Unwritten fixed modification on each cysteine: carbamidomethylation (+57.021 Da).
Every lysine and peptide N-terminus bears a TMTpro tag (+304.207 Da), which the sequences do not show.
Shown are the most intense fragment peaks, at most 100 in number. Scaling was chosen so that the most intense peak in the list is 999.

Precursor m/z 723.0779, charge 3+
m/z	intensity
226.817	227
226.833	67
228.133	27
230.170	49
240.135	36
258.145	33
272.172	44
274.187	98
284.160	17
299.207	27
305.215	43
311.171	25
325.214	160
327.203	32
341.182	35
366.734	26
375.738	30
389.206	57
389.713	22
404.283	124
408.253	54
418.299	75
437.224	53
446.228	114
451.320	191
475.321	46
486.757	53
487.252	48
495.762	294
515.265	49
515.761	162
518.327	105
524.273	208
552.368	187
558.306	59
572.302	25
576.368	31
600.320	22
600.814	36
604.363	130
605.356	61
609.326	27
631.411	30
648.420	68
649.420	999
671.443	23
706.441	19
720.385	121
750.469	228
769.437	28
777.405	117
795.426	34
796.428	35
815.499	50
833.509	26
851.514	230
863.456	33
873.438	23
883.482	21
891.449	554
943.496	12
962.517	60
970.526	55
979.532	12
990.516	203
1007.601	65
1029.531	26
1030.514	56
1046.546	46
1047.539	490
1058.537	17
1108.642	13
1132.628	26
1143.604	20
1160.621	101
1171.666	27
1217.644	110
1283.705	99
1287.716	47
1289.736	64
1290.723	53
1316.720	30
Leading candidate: VNSDGNVGIGVTTPTK
Confidence: confident, 99%
Error: -1.0 ppm
Intensity explained: 62%
Backbone bonds with an ion: 15 of 15
Protein match: Cell wall surface anchor family protein (Bd0704, Q6MPY4)
Observed mass: 2166.212 Da
Fragment matches: internal GIG 228.13 | internal GVT-H2O 240.14 | internal GVT 258.15 | tag ion 305.22 | y_3^2+ 325.21 | internal VGIG 327.20 | y_4-H2O^2+ 366.73 | y_4^2+ 375.74 | b_1 404.28 | y_1 451.32 | b_2 518.33 | y_2 552.37 | b_3 605.36 | y_3-H2O 631.41 | y_3 649.42 | b_4 720.39 | y_4 750.47 | b_5 777.41 | y_5-H2O 833.51 | y_5 851.51 | a_6 863.46 | b_6-H2O 873.44 | b_6 891.45 | a_7 962.52 | b_7 990.52 | y_7 1007.60 | b_8-H2O 1029.53 | b_8-NH3 1030.51 | b_8 1047.54 | a_9 1132.63 | b_9-NH3 1143.60 | b_9 1160.62 | b_10 1217.64 | b_11 1316.72

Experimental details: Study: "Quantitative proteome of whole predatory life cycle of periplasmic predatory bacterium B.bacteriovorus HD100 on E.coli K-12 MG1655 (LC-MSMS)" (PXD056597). Organism: Bdellovibrio bacteriovorus HD100. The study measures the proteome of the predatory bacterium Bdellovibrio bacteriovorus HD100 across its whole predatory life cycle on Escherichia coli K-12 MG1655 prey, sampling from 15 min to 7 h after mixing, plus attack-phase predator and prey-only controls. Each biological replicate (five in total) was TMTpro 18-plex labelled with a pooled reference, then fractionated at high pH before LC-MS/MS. Experimental condition: strain: HD100 and K-12 MG1655; material: cell pellet; genotype: wild type; medium: Ca/HEPES buffer. The enzyme used for digestion was trypsin. Measurements were performed with Orbitrap Fusion Lumos as the instrument.